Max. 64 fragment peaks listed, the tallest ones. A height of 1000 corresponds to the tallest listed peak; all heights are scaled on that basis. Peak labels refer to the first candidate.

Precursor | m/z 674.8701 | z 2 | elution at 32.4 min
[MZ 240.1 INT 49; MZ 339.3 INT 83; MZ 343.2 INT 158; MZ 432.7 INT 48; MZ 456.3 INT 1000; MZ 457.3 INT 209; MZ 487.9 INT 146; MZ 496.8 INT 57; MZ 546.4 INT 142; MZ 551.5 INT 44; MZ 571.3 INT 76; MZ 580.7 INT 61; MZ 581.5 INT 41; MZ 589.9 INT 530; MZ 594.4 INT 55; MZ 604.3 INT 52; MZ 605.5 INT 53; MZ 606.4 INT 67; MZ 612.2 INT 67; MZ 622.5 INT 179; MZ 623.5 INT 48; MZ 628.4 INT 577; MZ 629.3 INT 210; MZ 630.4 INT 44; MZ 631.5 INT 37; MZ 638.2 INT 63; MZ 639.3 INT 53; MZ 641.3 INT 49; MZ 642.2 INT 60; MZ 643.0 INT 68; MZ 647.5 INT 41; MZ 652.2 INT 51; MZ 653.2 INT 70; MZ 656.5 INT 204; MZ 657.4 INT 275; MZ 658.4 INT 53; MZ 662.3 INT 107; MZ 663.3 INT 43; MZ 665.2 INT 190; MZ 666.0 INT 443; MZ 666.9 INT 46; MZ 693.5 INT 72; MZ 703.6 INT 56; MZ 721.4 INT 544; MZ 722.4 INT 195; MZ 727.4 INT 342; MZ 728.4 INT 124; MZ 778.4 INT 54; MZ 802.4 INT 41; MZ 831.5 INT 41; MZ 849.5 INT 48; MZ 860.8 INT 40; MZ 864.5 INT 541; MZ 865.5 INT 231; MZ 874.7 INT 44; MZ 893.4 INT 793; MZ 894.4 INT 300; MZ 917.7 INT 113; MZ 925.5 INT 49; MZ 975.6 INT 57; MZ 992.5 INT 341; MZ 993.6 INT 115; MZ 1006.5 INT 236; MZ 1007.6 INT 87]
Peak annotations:
456.3: y4
893.4: b9
628.4: y6
721.4: b7
864.5: y8
589.9: y11 2+
666.0: parent-H2O 2+
727.4: y7
992.5: y9
894.4: b9 isotope
1006.5: b10
865.5: y8 isotope
629.3: y6 isotope
457.3: y4 isotope
722.4: b7 isotope
622.5: b6
343.2: y3
487.9: y9-H2O 2+
546.4: y10 2+
728.4: y7 isotope
993.6: y9 isotope
1007.6: b10 isotope
339.3: b4-H2O
571.3: y5
496.8: y9 2+
778.4: b8
604.3: b6-H2O
240.1: b3-H2O
623.5: b6 isotope
432.7: y8 2+
Shortlist:
1. GISVQHVGDLPAR (high)
Mods: none
Chemical formula: C58H97N19O18
Bonds covered: 9 of 12
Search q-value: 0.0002
Residues the ladder does not order: G1-I2, P11-R13

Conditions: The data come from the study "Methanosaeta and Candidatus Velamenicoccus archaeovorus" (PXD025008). Differential ultracentrifugation (10 000 S and 100 S), protein extraction, SDS-PAGE with 10 slices per lane, in-gel trypsin digestion, C18 ZipTip cleanup, Easy-nLC II nano-HPLC with LTQ Orbitrap Velos MS/MS. Sample conditions: run type: fraction series; organism: Methanosaeta and Candidatus Velamenicoccus archaeovorus (enrichment culture); material: cells; medium: methanogenic medium with limonene as carbon source; extract: 10 000 S pellet (10kS cells); fraction: gel slice 01. The digestion used trypsin. Instrument: LTQ Orbitrap Velos (fragmentation by CID). The fragment scans are low resolution (about ±0.5 m/z).